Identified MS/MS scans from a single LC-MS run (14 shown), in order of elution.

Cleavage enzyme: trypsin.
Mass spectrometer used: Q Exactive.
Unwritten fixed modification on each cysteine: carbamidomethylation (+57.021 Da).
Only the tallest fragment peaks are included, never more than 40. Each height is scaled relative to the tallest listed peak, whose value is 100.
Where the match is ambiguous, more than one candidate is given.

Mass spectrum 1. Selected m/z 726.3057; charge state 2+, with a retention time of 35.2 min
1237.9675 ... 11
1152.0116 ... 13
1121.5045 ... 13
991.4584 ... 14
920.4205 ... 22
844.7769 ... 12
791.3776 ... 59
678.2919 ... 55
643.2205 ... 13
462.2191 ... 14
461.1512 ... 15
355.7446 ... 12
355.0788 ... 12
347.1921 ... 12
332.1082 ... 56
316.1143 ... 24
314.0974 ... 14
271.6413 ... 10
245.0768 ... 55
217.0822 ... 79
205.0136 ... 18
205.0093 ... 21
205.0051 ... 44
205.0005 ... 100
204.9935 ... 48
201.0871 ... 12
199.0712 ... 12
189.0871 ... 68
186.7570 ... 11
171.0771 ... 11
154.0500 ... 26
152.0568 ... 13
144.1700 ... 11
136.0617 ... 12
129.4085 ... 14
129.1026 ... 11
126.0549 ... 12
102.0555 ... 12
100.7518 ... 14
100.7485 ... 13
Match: SEDEAELSEDEAK (confidence 0.99)
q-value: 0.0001
Fragment ions:
347.19	y(3)
462.22	y(4)
678.29	y(6)
791.38	y(7)
920.42	y(8)
991.46	y(9)
217.08	b(2)
332.11	b(3)
461.15	b(4)
129.10	y(1)-H2O
199.07	b(2)-H2O
314.10	b(3)-H2O
643.22	b(6)-H2O
189.09	a(2)
201.09	internal-EA
245.08	internal-ED
316.11	internal-DEA
102.06	Imm-E

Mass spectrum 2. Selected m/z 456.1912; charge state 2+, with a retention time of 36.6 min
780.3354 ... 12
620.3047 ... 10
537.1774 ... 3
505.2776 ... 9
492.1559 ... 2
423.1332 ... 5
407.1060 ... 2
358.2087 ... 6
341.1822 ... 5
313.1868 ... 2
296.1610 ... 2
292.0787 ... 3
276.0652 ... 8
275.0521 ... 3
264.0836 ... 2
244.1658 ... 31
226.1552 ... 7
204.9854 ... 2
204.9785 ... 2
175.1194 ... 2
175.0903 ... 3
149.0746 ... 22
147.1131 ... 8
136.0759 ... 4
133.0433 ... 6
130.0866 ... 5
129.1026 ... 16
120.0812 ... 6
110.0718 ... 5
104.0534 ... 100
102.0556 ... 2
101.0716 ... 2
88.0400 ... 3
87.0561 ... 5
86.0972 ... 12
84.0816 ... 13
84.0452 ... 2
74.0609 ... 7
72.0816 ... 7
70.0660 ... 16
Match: MCDFNPK (confidence 0.99)
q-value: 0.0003
Fragment ions:
147.11	y(1)
244.17	y(2)
358.21	y(3)
505.28	y(4)
620.30	y(5)
780.34	y(6)
292.08	b(2)
407.11	b(3)
129.10	y(1)-H2O
130.09	y(1)-NH3
226.16	y(2)-H2O
341.18	y(3)-NH3
264.08	a(2)
276.07	internal-CD
423.13	internal-CDF
537.18	internal-CDFN
70.07	Imm-P
84.08	Imm-K-NH3
87.06	Imm-N
88.04	Imm-D
104.05	Imm-M
120.08	Imm-F
133.04	Imm-C(cam)

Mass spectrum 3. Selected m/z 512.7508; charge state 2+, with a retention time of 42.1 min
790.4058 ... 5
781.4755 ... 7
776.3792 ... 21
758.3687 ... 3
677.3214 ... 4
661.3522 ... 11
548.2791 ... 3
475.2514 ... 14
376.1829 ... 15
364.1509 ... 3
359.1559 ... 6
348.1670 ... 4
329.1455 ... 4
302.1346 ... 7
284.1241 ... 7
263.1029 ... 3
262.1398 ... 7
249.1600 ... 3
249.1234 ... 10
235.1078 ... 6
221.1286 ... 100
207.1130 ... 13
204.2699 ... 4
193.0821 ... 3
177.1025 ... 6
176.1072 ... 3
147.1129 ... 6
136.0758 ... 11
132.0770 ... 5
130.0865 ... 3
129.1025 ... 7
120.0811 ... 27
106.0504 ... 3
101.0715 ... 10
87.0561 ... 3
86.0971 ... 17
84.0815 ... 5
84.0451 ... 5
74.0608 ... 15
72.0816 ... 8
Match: TFDSVVNDK (confidence 0.99)
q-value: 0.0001
Fragment ions:
147.11	y(1)
262.14	y(2)
376.18	y(3)
475.25	y(4)
661.35	y(6)
776.38	y(7)
249.12	b(2)
364.15	b(3)
129.10	y(1)-H2O
130.09	y(1)-NH3
359.16	y(3)-NH3
758.37	y(7)-H2O
74.06	a(1)
221.13	a(2)
235.11	internal-FD-CO
263.10	internal-FD
284.12	internal-DSV-H2O
302.13	internal-DSV
329.15	internal-VND
72.08	Imm-V
84.08	Imm-K-NH3
87.06	Imm-N
120.08	Imm-F

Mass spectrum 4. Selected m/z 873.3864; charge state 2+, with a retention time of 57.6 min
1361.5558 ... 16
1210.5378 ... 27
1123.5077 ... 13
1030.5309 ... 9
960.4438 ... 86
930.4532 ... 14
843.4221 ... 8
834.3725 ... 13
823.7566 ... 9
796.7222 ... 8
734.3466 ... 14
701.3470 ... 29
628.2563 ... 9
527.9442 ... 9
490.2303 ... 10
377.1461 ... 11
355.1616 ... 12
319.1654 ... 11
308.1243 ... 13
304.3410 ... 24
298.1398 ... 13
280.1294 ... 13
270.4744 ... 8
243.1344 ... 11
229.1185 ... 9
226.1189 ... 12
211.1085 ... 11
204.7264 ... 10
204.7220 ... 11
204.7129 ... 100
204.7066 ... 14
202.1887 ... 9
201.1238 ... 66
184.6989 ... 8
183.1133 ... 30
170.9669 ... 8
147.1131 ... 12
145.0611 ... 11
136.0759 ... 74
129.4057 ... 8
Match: EVSGYSYPETGNEWK (confidence 0.90)
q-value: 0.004
Fragment ions:
147.11	y(1)
734.35	y(6)
960.44	y(8)
1123.51	y(9)
1210.54	y(10)
229.12	b(2)
211.11	b(2)-H2O
298.14	b(3)-H2O
355.16	b(4)-H2O
201.12	a(2)
145.06	internal-SG
308.12	internal-SGY
628.26	internal-PETGNE
136.08	Imm-Y

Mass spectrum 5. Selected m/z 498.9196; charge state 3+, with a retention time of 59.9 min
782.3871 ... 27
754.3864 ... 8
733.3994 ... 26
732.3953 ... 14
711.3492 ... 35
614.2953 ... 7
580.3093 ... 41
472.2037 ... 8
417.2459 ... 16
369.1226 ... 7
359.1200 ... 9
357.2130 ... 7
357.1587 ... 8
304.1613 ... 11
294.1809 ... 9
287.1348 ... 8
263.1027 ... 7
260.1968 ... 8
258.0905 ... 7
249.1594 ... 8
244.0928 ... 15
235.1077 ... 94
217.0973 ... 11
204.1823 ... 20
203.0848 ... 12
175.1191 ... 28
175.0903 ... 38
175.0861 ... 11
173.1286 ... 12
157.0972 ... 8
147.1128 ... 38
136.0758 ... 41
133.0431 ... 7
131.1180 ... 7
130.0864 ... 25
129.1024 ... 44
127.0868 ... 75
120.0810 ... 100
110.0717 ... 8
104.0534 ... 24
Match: VKEPCVAMYIER (confidence 0.99)
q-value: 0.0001
Fragment ions:
175.12	y(1)
304.16	y(2)
417.25	y(3)
580.31	y(4)
711.35	y(5)
782.39	y(6)
357.21	b(3)
614.30	b(5)
287.13	y(2)-NH3
357.16	internal-PCV
104.05	Imm-M
133.04	Imm-C(cam)
136.08	Imm-Y

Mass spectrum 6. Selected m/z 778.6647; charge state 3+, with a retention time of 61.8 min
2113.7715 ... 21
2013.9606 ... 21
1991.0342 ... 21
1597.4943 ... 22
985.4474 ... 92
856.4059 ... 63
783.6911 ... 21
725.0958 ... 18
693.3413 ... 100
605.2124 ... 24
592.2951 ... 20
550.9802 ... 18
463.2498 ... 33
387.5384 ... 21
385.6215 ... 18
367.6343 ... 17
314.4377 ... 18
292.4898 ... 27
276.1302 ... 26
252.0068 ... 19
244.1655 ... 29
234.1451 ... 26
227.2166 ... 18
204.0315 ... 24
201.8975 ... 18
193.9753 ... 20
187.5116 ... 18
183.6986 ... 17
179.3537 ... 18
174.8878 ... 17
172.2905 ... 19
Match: SGNCWCVSNNGLEYTETQSK (confidence 0.90)
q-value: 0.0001
Fragment ions:
234.15	y(2)
463.25	y(4)
592.30	y(5)
693.34	y(6)
856.41	y(7)
985.45	y(8)
605.21	b(5)

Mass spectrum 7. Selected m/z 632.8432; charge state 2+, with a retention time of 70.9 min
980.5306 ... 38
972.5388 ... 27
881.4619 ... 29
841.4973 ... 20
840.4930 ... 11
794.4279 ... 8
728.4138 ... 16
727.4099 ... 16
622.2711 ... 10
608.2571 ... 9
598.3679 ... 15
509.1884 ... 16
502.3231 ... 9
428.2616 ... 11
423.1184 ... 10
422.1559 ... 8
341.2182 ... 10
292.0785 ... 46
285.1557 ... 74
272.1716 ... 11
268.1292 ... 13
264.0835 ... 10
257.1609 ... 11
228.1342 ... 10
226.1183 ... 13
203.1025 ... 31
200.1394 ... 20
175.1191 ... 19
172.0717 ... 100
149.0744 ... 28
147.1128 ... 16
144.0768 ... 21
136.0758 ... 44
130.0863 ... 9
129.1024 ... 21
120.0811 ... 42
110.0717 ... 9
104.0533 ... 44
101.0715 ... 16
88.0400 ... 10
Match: NGIVSYEEIIK (confidence 0.99)
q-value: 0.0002
Fragment ions:
147.11	y(1)
502.32	y(4)
794.43	y(6)
881.46	y(7)
980.53	y(8)
172.07	b(2)
285.16	b(3)
129.10	y(1)-H2O
130.09	y(1)-NH3
268.13	b(3)-NH3
144.08	a(2)
257.16	a(3)
422.16	internal-YEE
509.19	internal-SYEE
136.08	Imm-Y

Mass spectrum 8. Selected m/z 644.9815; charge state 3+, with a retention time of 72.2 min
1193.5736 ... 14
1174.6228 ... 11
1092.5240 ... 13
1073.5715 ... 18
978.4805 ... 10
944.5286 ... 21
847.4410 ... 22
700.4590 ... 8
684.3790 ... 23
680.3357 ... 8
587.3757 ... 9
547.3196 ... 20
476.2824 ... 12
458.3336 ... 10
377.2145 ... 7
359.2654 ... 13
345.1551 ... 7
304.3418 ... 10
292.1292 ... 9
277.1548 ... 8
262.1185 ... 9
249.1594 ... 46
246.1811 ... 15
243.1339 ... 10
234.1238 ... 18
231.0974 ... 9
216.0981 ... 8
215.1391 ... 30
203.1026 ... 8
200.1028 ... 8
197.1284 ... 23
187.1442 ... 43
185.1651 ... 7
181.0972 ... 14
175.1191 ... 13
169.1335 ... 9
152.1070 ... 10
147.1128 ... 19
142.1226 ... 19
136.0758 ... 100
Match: IYQSTFTNMYHAVTTR (confidence 0.99)
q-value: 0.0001
Fragment ions:
175.12	y(1)
377.21	y(3)
476.28	y(4)
547.32	y(5)
684.38	y(6)
847.44	y(7)
978.48	y(8)
1092.52	y(9)
1193.57	y(10)
277.15	b(2)
249.16	a(2)
203.10	internal-TT
216.10	internal-QS
292.13	internal-YQ
136.08	Imm-Y
Probably mixed in: LTEDELEVIVK, charge 2, m/z 644.36; its peaks: y(1) 147.11, b(2) 215.14, y(2) 246.18, y(3) 359.27, y(4) 458.33, y(5) 587.38, y(6) 700.46, y(8) 944.53, y(9) 1073.57, y(10) 1174.62

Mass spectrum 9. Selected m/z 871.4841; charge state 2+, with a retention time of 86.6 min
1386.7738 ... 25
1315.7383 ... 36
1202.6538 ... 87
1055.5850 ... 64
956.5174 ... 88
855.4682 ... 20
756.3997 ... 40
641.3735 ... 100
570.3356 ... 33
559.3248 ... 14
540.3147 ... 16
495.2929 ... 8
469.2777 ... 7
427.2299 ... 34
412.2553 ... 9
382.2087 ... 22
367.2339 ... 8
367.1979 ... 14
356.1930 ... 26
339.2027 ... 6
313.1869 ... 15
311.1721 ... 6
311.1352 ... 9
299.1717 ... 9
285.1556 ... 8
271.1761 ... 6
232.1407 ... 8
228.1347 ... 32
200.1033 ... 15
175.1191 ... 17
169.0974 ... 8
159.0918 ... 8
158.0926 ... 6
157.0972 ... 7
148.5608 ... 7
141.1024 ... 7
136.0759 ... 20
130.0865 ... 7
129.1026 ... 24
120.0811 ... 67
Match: AGVQALFVTVDAPQLGR (confidence 0.99)
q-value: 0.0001
Fragment ions:
175.12	y(1)
232.14	y(2)
570.34	y(5)
641.37	y(6)
756.40	y(7)
855.47	y(8)
956.52	y(9)
1055.59	y(10)
1202.65	y(11)
1315.74	y(12)
1386.77	y(13)
228.13	b(3)
356.19	b(4)
427.23	b(5)
540.31	b(6)
158.09	y(1)-NH3
129.10	internal-GV-CO
141.10	internal-AP-CO
157.10	internal-GV
169.10	internal-AP
200.10	internal-QA
285.16	internal-GVQ
299.17	internal-VQA
313.19	internal-QAL
339.20	internal-PQL
412.26	internal-VQAL
120.08	Imm-F

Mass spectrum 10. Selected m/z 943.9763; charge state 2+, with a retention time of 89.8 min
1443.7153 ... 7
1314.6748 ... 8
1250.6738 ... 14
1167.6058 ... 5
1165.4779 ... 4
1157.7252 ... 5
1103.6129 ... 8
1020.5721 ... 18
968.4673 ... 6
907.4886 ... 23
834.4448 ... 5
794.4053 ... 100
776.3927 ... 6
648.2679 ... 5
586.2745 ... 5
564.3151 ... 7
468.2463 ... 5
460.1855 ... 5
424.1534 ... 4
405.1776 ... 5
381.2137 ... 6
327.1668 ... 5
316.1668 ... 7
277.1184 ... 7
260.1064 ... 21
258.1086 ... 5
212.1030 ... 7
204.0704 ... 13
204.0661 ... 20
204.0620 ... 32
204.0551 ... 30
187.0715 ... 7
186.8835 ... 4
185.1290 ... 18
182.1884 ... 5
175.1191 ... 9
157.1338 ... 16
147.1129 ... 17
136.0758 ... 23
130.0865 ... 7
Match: LAMQEFM[Oxidation]LLPTGASSFK (confidence 0.99)
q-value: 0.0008
Fragment ions:
147.11	y(1)
381.21	y(3)
468.25	y(4)
794.41	y(8)
907.49	y(9)
1020.57	y(10)
1167.61	y(11)
1314.67	y(12)
1443.72	y(13)
185.13	b(2)
316.17	b(3)
130.09	y(1)-NH3
776.39	y(8)-H2O
1103.61	y(11)-CH4SO
1250.67	y(12)-CH4SO
157.13	a(2)
258.11	internal-QE
260.11	internal-MQ
277.12	internal-EF
327.17	internal-PTGA
405.18	internal-QEF
424.15	internal-EFM[Oxidation]
460.19	internal-AMQE

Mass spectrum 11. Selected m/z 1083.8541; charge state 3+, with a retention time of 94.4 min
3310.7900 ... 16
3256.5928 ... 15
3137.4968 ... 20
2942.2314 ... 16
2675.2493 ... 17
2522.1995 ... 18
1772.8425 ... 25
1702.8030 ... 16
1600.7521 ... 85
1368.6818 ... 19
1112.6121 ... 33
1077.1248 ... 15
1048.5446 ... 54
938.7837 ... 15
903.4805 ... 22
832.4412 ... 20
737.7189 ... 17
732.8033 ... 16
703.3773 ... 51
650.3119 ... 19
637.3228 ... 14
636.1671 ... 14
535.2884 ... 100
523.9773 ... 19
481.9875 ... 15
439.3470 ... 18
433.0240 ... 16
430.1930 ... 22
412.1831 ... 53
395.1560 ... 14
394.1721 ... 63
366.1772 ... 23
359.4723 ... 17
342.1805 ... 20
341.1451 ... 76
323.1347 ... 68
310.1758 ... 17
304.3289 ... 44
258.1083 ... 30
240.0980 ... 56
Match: EQTAESPPFFLMVATPACHSPFTPAPQYK (confidence 0.90)
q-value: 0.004
Fragment ions:
310.18	y(2)
535.29	y(4)
703.38	y(6)
1048.54	y(9)
1600.75	y(14)
1772.84	y(16)
258.11	b(2)
430.19	b(4)
240.10	b(2)-H2O
341.15	b(3)-H2O
412.18	b(4)-H2O
342.18	internal-PPF

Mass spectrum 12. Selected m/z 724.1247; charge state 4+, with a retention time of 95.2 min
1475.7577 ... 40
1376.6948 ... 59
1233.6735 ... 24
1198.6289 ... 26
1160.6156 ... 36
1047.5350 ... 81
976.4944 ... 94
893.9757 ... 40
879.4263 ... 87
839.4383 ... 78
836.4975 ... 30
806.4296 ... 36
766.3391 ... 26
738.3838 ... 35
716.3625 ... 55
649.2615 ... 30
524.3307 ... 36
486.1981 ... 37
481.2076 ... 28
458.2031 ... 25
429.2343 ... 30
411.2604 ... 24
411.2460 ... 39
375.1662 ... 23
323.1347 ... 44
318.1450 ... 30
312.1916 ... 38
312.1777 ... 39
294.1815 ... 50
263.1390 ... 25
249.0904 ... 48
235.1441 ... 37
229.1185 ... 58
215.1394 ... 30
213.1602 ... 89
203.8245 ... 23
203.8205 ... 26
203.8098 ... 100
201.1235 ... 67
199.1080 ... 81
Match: VLEGPGYYVEPTIVTDLAHDAEIVHR (confidence 0.99)
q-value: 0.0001
Fragment ions:
312.18	y(2)
411.25	y(3)
524.33	y(4)
839.44	y(7)
976.49	y(8)
1047.54	y(9)
1160.62	y(10)
1376.69	y(12)
1475.76	y(13)
738.38	y(13)++
893.98	y(16)++
213.16	b(2)
716.36	b(7)
879.43	b(8)
199.11	internal-PT
201.12	internal-VT
215.14	internal-TI
229.12	internal-VE
235.14	internal-YV-CO
263.14	internal-YV
294.18	internal-PTI-H2O
312.19	internal-PTI
318.15	internal-PGY
375.17	internal-GPGY
411.26	internal-PTIV
429.23	internal-IVTD
481.21	internal-PGYY

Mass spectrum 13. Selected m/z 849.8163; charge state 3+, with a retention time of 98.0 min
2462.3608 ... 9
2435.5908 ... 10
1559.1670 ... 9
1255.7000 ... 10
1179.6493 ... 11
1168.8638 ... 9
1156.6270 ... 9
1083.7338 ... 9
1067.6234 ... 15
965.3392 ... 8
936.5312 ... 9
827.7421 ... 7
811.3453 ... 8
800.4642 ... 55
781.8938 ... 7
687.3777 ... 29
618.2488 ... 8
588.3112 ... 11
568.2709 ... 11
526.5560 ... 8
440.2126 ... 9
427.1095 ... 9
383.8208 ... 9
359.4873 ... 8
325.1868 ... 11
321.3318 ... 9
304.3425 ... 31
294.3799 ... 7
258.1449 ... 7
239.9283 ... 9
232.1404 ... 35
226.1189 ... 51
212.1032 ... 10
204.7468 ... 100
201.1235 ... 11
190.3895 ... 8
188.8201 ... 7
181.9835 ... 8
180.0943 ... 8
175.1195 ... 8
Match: VLVTHGISFLPQVDQIIVLQDGR (confidence 0.90)
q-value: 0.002
Fragment ions:
175.12	y(1)
232.14	y(2)
588.31	y(5)
687.38	y(6)
800.46	y(7)
1156.63	y(10)
1255.70	y(11)
1067.62	b(10)
936.53	b(9)-H2O
258.14	internal-GIS
325.19	internal-PQV
440.21	internal-PQVD
568.27	internal-PQVDQ

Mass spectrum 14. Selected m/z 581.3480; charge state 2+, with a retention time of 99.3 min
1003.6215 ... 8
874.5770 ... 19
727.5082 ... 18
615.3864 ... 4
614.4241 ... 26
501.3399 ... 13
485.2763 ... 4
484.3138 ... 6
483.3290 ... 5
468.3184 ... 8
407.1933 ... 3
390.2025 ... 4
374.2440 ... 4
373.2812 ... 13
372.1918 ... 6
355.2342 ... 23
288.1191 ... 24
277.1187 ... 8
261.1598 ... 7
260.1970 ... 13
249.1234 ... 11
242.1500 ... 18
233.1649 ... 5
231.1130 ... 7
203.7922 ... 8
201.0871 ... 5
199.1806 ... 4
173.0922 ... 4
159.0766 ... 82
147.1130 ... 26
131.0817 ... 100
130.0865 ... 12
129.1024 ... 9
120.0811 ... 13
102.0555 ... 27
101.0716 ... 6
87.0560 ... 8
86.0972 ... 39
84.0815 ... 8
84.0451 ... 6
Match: SAEFLLQLLK (confidence 0.99)
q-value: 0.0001
Fragment ions:
147.11	y(1)
260.20	y(2)
373.28	y(3)
501.34	y(4)
614.42	y(5)
727.51	y(6)
874.58	y(7)
1003.62	y(8)
159.08	b(2)
288.12	b(3)
129.10	y(1)-H2O
130.09	y(1)-NH3
483.33	y(4)-H2O
484.31	y(4)-NH3
131.08	a(2)
173.09	internal-AE-CO
201.09	internal-AE
233.16	internal-FL-CO
242.15	internal-LQ
249.12	internal-EF-CO
261.16	internal-FL
277.12	internal-EF
355.23	internal-LLQ
372.19	internal-EFL-H2O
374.24	internal-FLL
390.20	internal-EFL
468.32	internal-LLQL
84.05	Imm-E-H2O
84.08	Imm-K-NH3
86.10	Imm-L/I
101.07	Imm-Q
102.06	Imm-E
120.08	Imm-F